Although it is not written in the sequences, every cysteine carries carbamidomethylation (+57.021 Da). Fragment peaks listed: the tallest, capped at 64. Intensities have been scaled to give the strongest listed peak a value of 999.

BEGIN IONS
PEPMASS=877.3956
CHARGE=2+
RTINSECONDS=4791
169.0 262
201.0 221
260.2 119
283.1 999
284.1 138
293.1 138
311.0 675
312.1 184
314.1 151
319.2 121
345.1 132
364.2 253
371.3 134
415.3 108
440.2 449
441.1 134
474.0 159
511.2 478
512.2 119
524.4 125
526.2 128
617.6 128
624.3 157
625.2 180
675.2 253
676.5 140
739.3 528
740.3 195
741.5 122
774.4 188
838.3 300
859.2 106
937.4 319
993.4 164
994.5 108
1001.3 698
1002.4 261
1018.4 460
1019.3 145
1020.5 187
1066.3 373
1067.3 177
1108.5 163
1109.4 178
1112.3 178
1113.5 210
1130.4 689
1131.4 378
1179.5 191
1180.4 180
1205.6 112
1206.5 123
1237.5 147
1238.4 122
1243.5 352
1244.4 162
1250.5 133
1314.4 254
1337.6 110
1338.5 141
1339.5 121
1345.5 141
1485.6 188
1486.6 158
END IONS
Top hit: FYEAIEYVNMEM(ox)AK 0.65; else FYEAIEYVNM(ox)EMAK 0.35
Same sequence; the site is what is uncertain.
Species: Filifactor alocis | Precursor neutral mass: 1752.777 Da
Peak labels under the best match: 201.0 is y2-NH3 | 283.1 is a2 | 293.1 is b2-H2O | 311.0 is b2 | 440.2 is b3 | 441.1 is b3 iso1 | 511.2 is b4 | 512.2 is b4 iso1 | 624.3 is b5 | 625.2 is y5 | 739.3 is y6 | 740.3 is y6 iso1 | 838.3 is y7 | 1001.3 is y8 | 1002.4 is y8 iso1 | 1112.3 is b9-NH3 or y9-H2O | 1130.4 is y9 | 1131.4 is y9 iso1 | 1243.5 is y10 | 1244.4 is y10 iso1 | 1314.4 is y11

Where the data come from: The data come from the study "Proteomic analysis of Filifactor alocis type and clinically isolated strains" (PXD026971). Source organism: Filifactor alocis. Recorded for this sample: material: cells; medium: fastidious anaerobe agar; time: 3 days; extract: tryptic digest (PreOmics iST). Protease for the digest: trypsin. Tandem mass spectra were obtained on Orbitrap Fusion by means of HCD fragmentation. The fragment scans are low resolution (about ±0.5 m/z).